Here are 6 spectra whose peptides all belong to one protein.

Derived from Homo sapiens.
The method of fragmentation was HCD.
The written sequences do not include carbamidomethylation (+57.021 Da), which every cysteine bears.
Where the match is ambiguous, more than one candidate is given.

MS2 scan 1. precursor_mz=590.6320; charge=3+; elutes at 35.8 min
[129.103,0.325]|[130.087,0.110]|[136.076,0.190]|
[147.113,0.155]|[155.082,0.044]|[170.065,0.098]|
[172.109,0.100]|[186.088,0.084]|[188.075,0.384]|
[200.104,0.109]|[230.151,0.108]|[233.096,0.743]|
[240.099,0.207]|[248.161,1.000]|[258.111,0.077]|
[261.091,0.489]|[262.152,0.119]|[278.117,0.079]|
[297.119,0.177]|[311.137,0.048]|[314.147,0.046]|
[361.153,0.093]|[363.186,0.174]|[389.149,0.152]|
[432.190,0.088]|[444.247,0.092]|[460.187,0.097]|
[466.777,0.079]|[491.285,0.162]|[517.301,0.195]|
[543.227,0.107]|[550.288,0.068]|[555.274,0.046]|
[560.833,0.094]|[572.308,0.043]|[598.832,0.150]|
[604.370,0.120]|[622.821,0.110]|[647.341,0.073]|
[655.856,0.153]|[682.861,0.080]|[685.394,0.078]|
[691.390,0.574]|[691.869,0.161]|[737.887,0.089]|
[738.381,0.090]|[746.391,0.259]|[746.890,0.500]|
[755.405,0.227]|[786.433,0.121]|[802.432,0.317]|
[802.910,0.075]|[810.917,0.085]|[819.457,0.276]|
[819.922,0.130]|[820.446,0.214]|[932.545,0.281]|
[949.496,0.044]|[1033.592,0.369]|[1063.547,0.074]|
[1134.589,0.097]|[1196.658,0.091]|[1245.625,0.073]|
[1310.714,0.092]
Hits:
1. MEQANYTIQSLKDTK: 0.99
Ions assigned:
- y2, 248.161
- a2, 233.096
- y13-NH3++, 746.890
- b2, 261.091
- y9, 1033.592
- y1-H2O, 129.103
- y7-NH3, 802.432
- y8, 932.545
- y7, 819.457
- y13-H2O++, 746.391
- y13++, 755.405
- int. EQ-H2O, 240.099
- y9++, 517.301
- imm Y, 136.076
- y3, 363.186
- y4, 491.285
- y1, 147.113
- y11++, 655.856
- b3, 389.149
- y10++, 598.832
- y14++, 819.922
- y5, 604.370
- y1-NH3, 130.087
- int. QA, 200.104
- y2-H2O, 230.151
- int. QA-CO, 172.109
- b4, 460.187
- a3, 361.153
- int. SLKD, 444.247
- y10, 1196.658
- a4, 432.190
- y14-H2O++, 810.917
- int. AN, 186.088
- y12-NH3++, 682.861
- y8++, 466.777
- int. NY, 278.117
- int. EQ, 258.111
- y11-NH3++, 647.341
- int. QAN, 314.147

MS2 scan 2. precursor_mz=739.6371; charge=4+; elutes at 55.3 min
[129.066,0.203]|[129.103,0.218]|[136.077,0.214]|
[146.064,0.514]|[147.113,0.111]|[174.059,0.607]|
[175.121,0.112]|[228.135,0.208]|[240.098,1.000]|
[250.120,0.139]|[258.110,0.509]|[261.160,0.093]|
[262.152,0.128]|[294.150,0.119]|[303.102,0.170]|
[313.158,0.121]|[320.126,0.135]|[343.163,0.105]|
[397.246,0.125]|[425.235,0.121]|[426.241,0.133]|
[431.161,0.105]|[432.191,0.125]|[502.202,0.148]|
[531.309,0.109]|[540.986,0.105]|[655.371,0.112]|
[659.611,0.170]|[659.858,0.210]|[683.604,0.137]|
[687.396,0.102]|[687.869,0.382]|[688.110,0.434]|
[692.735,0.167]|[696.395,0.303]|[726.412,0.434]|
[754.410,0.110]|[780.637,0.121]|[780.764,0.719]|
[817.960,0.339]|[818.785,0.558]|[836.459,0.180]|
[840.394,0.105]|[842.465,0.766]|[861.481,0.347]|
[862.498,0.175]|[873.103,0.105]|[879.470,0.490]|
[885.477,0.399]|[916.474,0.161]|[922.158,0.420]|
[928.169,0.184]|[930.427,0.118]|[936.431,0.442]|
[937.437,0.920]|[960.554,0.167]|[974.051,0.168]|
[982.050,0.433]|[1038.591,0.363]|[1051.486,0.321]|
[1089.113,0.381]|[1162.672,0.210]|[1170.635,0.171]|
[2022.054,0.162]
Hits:
1. [+42.0106]-MEQANYTIQSLKDTKTTVDAMKLGVK: 0.99
Ions assigned:
- int. EQ-H2O, 240.098
- y23+++, 842.465
- y21+++, 780.764
- b1, 174.059
- y22+++, 818.785
- a1, 146.064
- int. EQ, 258.110
- y20+++, 726.412
- y18++, 982.050
- y20++, 1089.113
- y19++, 1038.591
- y8, 861.481
- y15++, 817.960
- y13++, 696.395
- y1-H2O, 129.103
- imm Y, 136.077
- y11, 1162.672
- y25+++, 928.169
- y21++, 1170.635
- b2, 303.102
- y9, 960.554
- y19+++, 692.735
- b4, 502.202
- y1, 147.113
- y10++, 531.309
- b3, 431.161
- y13-H2O++, 687.396

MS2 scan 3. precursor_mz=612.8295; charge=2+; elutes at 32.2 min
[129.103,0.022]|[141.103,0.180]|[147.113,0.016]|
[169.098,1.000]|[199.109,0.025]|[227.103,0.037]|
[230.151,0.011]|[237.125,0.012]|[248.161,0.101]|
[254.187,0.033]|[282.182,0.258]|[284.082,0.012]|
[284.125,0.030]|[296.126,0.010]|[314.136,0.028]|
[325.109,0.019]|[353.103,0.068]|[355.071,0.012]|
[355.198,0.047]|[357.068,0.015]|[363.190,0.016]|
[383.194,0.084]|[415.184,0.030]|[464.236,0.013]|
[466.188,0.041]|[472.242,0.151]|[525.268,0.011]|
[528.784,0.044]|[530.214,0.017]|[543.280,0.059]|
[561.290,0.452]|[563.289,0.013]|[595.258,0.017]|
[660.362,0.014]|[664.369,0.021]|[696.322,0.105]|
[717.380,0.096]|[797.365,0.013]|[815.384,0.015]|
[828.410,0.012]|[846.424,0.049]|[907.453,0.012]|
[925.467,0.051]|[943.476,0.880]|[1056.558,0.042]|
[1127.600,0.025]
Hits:
1. PAIPEGVPTDTK: 0.99
Ions assigned:
- b2, 169.098
- y9, 943.476
- y5, 561.290
- b3, 282.182
- a2, 141.103
- y9++, 472.242
- y2, 248.161
- y7, 717.380
- int. PEGV, 383.194
- y5-H2O, 543.280
- y9-H2O, 925.467
- y8, 846.424
- int. GVPT, 355.198
- y10++, 528.784
- y10, 1056.558
- int. PE, 227.103
- a3, 254.187
- int. PTDT, 415.184
- int. PEG, 284.125
- int. PTD, 314.136
- y11, 1127.600
- int. PT, 199.109
- y1-H2O, 129.103
- b7, 664.369
- y3, 363.190
- y1, 147.113
- y6, 660.362
- y4, 464.236
- y8-H2O, 828.410
- y2-H2O, 230.151
- int. PTD-H2O, 296.126

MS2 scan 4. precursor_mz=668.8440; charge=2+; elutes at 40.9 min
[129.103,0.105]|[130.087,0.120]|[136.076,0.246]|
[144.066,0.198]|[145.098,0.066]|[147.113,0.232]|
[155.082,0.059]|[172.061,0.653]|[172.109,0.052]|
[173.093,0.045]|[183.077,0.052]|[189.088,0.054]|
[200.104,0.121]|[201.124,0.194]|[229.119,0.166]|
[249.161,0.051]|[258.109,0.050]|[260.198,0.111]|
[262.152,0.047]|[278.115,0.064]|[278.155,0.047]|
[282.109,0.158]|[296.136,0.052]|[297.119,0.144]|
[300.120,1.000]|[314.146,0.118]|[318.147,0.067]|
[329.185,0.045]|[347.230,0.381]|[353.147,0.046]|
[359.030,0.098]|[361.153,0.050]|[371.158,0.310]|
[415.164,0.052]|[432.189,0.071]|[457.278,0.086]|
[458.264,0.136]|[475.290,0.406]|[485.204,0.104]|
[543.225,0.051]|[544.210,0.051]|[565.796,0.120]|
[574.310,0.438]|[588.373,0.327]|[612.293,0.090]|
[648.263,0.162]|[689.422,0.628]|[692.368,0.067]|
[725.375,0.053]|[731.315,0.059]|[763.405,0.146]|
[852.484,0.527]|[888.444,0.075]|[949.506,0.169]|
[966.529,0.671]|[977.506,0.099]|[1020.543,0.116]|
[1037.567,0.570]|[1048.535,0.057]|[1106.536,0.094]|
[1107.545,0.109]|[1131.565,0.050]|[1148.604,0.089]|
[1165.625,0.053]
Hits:
1. [+42.0106]-EQANYTIQSLK: 0.99
Ions assigned:
- b2, 300.120
- y8, 966.529
- b1, 172.061
- y6, 689.422
- y9, 1037.567
- y7, 852.484
- y10-H2O++, 574.310
- y4, 475.290
- y3, 347.230
- y5, 588.373
- b3, 371.158
- imm Y, 136.076
- y1, 147.113
- a1, 144.066
- int. SL, 201.124
- y8-NH3, 949.506
- b5, 648.263
- b2-H2O, 282.109
- y4-NH3, 458.264
- int. QA, 200.104
- y1-NH3, 130.087
- int. QAN, 314.146
- y9-NH3, 1020.543
- y2, 260.198
- y1-H2O, 129.103
- b4, 485.204
- y10-NH3, 1148.604
- y4-H2O, 457.278
- int. NY, 278.115
- y10, 1165.625
- int. QA-CO, 172.109
- b3-H2O, 353.147
- int. IQS, 329.185

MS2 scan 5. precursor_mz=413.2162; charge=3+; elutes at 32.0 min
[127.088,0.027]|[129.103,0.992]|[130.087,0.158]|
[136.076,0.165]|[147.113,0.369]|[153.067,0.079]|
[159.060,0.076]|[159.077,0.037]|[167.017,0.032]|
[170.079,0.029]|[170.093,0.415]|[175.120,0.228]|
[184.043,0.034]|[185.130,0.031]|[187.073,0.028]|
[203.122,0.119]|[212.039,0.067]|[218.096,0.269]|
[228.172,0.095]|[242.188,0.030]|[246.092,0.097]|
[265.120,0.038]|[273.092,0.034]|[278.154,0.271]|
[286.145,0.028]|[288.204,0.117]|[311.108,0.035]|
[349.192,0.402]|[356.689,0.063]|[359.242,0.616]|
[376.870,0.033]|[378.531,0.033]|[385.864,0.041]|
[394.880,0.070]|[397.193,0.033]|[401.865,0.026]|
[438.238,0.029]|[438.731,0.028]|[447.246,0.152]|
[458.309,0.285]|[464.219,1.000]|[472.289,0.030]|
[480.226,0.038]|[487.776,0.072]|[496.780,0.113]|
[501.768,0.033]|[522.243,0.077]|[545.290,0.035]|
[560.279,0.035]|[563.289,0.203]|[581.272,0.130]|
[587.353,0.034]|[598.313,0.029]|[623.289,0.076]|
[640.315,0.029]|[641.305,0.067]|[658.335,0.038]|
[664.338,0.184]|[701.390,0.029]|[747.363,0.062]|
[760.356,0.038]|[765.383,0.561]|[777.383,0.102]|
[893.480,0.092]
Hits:
1. KDTKTTVDAMK: 0.90
Ions assigned:
- y4, 464.219
- y1-H2O, 129.103
- y7, 765.383
- y3, 349.192
- y1, 147.113
- y2, 278.154
- y5, 563.289
- y6, 664.338
- y1-NH3, 130.087
- y8++, 447.246
- y8, 893.480
- int. DA-CO, 159.077
- y8-H2O++, 438.238
- int. DA, 187.073
- y8-NH3++, 438.731

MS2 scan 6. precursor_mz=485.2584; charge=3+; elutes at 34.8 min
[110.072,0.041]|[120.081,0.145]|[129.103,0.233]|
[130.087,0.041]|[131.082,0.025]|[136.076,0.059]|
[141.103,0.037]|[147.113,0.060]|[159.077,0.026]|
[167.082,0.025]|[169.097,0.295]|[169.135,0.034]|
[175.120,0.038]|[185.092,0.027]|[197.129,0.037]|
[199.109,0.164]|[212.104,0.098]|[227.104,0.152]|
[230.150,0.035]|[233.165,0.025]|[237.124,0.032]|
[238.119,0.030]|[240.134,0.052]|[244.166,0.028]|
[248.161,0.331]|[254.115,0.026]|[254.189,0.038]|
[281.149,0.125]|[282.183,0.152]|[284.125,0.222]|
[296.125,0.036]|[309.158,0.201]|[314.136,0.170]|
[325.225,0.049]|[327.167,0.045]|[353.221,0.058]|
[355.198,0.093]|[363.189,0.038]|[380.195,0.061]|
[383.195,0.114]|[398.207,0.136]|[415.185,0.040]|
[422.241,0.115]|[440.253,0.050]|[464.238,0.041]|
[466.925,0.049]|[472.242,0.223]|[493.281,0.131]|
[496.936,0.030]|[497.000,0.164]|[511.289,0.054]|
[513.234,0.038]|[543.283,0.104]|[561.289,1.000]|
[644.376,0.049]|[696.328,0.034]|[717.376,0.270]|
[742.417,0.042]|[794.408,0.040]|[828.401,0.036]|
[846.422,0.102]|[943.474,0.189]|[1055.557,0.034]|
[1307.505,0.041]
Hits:
1. ASAPAIPEGVPTDTK: 0.99
Ions assigned:
- y5, 561.289
- y2, 248.161
- int. AP, 169.097
- y7, 717.376
- y1-H2O, 129.103
- y9++, 472.242
- int. PEG, 284.125
- b4-H2O, 309.158
- y9, 943.474
- int. PTD, 314.136
- int. PT, 199.109
- int. PAI, 282.183
- int. PE, 227.104
- b5, 398.207
- b6-H2O, 493.281
- y5++, 281.149
- int. PEGV, 383.195
- y5-H2O, 543.283
- y8, 846.422
- b3-H2O, 212.104
- int. GVPT, 355.198
- b5-H2O, 380.195
- y1, 147.113
- int. APAI, 353.221
- b6, 511.289
- int. APA, 240.134
- b4, 327.167
- y4, 464.238
- y1-NH3, 130.087
- b9, 794.408
- int. PTDT, 415.185
- y3, 363.189
- int. AP-CO, 141.103
- int. VP, 197.129
- int. PTD-H2O, 296.125
- y2-H2O, 230.150
- int. VP-CO, 169.135
- b2, 159.077
- a2, 131.082

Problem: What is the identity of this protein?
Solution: Charged multivesicular body protein 5 (CHMP5, Q9NZZ3).

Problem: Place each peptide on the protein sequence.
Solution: MEQANYTIQSLKDTK (89-103), MEQANYTIQSLKDTKTTVDAMKLGVK (89-114), EQANYTIQSLK (90-100), KDTKTTVDAMK (100-110), ASAPAIPEGVPTDTK (187-201), PAIPEGVPTDTK (190-201).

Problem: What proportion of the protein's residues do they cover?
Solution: 41/219 residues (19%).